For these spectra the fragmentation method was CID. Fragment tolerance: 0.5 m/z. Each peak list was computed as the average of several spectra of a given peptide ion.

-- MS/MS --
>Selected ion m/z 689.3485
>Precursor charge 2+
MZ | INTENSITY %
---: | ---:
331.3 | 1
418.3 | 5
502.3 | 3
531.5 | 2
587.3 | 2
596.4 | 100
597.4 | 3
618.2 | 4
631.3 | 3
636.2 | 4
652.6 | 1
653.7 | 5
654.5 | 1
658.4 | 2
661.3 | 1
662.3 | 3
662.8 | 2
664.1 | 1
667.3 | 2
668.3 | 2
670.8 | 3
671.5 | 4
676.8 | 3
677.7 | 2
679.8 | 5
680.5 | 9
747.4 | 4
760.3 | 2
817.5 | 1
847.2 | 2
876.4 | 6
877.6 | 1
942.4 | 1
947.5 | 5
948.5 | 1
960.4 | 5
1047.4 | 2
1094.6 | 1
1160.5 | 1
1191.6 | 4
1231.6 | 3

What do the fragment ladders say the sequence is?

Precursor: m/z 689.3485; charge: 2+; neutral mass: 1376.682 Da.

Starting from water plus a proton (19.018), the y series reads from the C-terminus:
y? 418.3: +399.3 = residues left unassigned
y? 747.4: +329.1 = residues left unassigned
y? 876.4: +129.0 = E
y? 947.5: +71.1 = A
y? 1191.6: +244.1 = possibly D + E, or F + P, or L/I + M, or M(+15.99) + P (order not shown)
Whole peptide (MH+) minus the last y ion: 186.1 = possibly W, or A + D, or E + G, or S + V (order not shown)

In the b series, reading runs from the N-terminus and begins at a proton (1.007):
b? 502.3: +501.3 = residues left unassigned
b? 631.3: +129.0 = E
b? 760.3: +129.0 = E
b? 847.2: +86.9 = S
b? 960.4: +113.2 = L/I
b? 1047.4: +87.0 = S
b? 1160.5: +113.1 = L/I
b? 1231.6: +71.1 = A
Between the last b ion and the whole peptide (MH+ - H2O): 128.1 = K/Q

From these steps alone: [186.1 Da][244.1 Da]AEESLSLA(K/Q). Read L as L or I.

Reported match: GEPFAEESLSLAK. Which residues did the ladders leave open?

186.1 = GE (calculated 186.064)
244.1 = PF (calculated 244.121)
Total: 1376.682 Da calculated, 1376.682 Da from the precursor.

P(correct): 0.99
Annotation: 418.3 [y4]; 502.3 [b5]; 587.3 [y11-18^2+]; 596.4 [y11^2+]; 631.3 [b6]; 680.5 [parent-18^2+]; 747.4 [y7]; 760.3 [b7]; 847.2 [b8]; 876.4 [y8]; 877.6 [y8 isotope]; 942.4 [b9-18]; 947.5 [y9]; 948.5 [y9 isotope]; 960.4 [b9]; 1047.4 [b10]; 1160.5 [b11]; 1191.6 [y11]; 1231.6 [b12]